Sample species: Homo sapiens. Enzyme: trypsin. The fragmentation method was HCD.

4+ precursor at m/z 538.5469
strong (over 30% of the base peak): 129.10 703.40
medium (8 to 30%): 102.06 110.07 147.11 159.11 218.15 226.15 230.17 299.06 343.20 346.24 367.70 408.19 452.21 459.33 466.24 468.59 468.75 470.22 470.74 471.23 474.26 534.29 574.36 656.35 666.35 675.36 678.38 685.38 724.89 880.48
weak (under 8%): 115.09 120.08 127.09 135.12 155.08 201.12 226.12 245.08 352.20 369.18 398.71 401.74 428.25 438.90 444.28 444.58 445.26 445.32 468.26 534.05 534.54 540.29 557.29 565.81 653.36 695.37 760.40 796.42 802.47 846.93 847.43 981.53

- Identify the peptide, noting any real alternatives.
  - (pyro)-QEKTPKTPKGPSSVEDIKAK, 99%

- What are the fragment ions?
  129.10 is y1-H2O+, 703.40 is y6+, 470.22 is b4+, 574.36 is y5+, 675.36 is b13++, 226.15 is int PK, 534.29 is precursor-NH3++++, 459.33 is y4+, 343.20 is y6-H2O++, 102.06 is imm. E, 218.15 is y2+, 346.24 is y3+, 666.35 is b13-H2O++, 147.11 is y1+, 230.17 is y4++, 678.38 is y13++, 452.21 is b4-H2O+, 724.89 is b14++, 685.38 is y6-H2O+, 534.54 is precursor-NH3++++ 13C, 201.12 is y2-NH3+, 534.05 is precursor-H2O++++, 352.20 is y6++, 398.71 is b7++, 245.08 is int ED, 155.08 is int GP, 565.81 is y11++, 557.29 is y11-NH3++, 796.42 is b7+, 847.43 is b16++ 13C, 695.37 is b6+, 802.47 is y7+, 846.93 is b16++, 127.09 is int GP-CO, 401.74 is y7++, 428.25 is int TPKT, 369.18 is b3+

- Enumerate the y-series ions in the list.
  y1, y2, y3, y4, y5, y6, y7, y11 and y13.

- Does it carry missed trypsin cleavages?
  Cleavage did not occur after K3, K6, K9 and K18; the total is 4.

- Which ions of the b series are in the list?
  b3, b4, b6, b7, b13, b14 and b16.